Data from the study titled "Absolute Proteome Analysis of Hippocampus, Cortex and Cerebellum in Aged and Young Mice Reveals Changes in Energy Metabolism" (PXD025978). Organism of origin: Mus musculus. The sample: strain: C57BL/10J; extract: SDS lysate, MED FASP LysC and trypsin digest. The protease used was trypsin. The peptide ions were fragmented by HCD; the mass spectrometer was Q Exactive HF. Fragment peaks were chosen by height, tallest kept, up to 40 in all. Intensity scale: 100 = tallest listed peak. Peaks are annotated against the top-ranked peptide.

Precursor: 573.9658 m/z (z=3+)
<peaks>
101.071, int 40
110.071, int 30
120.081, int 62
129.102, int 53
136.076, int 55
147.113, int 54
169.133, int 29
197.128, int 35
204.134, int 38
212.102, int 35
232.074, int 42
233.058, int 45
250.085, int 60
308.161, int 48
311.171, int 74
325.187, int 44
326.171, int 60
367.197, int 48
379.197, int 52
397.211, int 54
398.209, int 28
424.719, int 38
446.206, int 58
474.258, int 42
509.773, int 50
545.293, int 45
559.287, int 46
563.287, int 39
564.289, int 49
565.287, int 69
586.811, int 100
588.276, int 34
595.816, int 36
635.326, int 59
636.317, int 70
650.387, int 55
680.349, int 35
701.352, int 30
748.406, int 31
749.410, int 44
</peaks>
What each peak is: -
Top candidate: unassigned
Observed mass: 1718.876 Da